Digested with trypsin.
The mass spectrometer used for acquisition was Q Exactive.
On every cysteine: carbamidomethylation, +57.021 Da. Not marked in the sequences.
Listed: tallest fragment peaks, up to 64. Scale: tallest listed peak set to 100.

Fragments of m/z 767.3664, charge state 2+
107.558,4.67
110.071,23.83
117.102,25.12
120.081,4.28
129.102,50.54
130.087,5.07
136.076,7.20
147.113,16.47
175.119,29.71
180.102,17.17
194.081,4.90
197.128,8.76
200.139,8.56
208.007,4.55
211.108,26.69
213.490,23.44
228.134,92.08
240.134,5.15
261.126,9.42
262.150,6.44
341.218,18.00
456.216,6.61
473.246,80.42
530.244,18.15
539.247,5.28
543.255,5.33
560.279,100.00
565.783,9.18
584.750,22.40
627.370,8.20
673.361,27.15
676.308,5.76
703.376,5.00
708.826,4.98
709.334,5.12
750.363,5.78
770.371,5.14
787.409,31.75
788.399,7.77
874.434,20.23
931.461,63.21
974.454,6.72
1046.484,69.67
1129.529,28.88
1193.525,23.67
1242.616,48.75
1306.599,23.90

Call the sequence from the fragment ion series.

With a charge of 2+, the precursor at m/z 767.3664 amounts to 1532.718 Da as a neutral molecule.

y series read C-terminus first; origin at water plus a proton (19.018):
y1 175.119: +156.101 = R
y2 262.150: +87.031 = S
y4 473.246: +211.096 = a gap that may be N + P (this step gives no order)
y5 560.279: +87.033 = S
y6 673.361: +113.082 = L/I
y7 787.409: +114.048 = N
y8 874.434: +87.025 = S
y9 931.461: +57.027 = G
y10 1046.484: +115.023 = D
y11 1193.525: +147.041 = M(+15.99)
y12 1306.599: +113.074 = L/I
Gap between the last y ion and the whole peptide (MH+): 227.13 = a gap that may be A + R, or L/I + N, or Q + V (this step gives no order)

b ions, from the N-terminus, starting at a proton (1.007):
b2 228.134: +227.127 = a gap that may be A + R, or L/I + N, or Q + V (this step gives no order)
b3 341.218: +113.084 = L/I
b ion 974.454: +633.236 = unidentified residues

Result: {227.127}LM[+15.9949]DGSNLS{211.096}SR, incomplete where a mass is shown. L stands for leucine or isoleucine, which have the same mass.

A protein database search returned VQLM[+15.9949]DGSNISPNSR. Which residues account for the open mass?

227.127 Da is VQ, whose residues add up to 227.127.
211.096 Da is PN, whose residues add up to 211.096.
Peptide mass: 1532.725 Da (calculated).

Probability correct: 90%
Assigned peaks:
y1 +R 175.119
y2 +S 262.150
y4 +PN 473.246
y5 +S 560.279
y6 +I 673.361
y7 +N 787.409
y8 +S 874.434
y9 +G 931.461
y10 +D 1046.484
y11 +M[+15.9949] 1193.525
y12 +L 1306.599
b2 +VQ 228.134
b3 +L 341.218
b9 974.454
y4-NH3 456.216
y5-NH3 543.255
y7-NH3 770.371
y11-CH4SO 1129.529
y13-H2O++ 708.826
b2-NH3 211.108
a2 200.139
int(LM[+15.9949]) 261.126
y13-H2O++ isotope 709.334